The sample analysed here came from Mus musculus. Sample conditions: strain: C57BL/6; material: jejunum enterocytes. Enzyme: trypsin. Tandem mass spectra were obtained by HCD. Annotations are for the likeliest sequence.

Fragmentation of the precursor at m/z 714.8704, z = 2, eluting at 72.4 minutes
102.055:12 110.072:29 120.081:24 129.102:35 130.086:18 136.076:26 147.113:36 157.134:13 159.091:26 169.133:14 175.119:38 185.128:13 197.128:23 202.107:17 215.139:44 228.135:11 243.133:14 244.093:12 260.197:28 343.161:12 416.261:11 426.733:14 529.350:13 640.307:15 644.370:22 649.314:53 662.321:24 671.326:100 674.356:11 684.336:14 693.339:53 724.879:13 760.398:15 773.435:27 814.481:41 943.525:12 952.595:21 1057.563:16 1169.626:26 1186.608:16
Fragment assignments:
- y1 +R, 175.119
- y3 +QL, 416.261
- y4 +I, 529.350
- y5 +D, 644.370
- y7 +GL, 814.481
- y8 +E, 943.525
- y9 +N, 1057.563
- y10 +E, 1186.608
- b2 +EI, 243.133
- a1, 102.055
- a2, 215.139
Likeliest peptide: EIENEGLDIQLR (high)
Modified residues: none; Chemical formula: C60H101N17O23; Monoisotopic mass: 1427.7256 Da; Mass error: +0.4 ppm; Explained intensity: 25%; Precursor neutral mass: 1427.726 Da